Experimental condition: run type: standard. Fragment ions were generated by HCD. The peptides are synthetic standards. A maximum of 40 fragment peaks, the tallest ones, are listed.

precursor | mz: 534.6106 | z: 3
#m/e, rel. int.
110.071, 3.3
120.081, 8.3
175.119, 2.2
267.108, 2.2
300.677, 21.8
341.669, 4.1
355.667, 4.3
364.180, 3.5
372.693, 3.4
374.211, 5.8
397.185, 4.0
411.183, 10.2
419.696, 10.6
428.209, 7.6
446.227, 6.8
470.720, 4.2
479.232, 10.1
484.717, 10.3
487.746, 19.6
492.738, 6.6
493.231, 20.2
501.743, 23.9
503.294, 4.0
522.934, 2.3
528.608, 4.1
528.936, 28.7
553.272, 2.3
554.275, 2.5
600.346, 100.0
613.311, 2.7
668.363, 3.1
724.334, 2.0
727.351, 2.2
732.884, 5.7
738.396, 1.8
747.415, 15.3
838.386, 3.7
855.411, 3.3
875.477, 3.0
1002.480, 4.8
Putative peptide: HEKAFNQFPNLTR (99%)
Mods: none | Theoretical neutral mass: 1600.8110 Da | Error: -0.7 ppm | Intensity explained: 78% | Bonds covered: 8 of 12 | Residues the ladder does not order: K3-F5, N10-T12
Ions assigned: y5 600.346 | precursor-NH3^3+ 528.936 | b8^2+ 501.743 | y5^2+ 300.677 | b8-NH3^2+ 493.231 | y6 747.415 | b7-NH3^2+ 419.696 | Imm-F 120.081 | b7^2+ 428.209 | b8-H2O^2+ 492.738 | y6^2+ 374.211 | y12^2+ 732.884 | b8 1002.480 | b6-NH3^2+ 355.667 | precursor-H2O^3+ 528.608 | y4 503.294 | b7-NH3 838.386 | b6^2+ 364.180 | b7 855.411 | Imm-H 110.071 | y11^2+ 668.363 | y7 875.477 | b5 613.311 | y1 175.119 | b6 727.351 | b2 267.108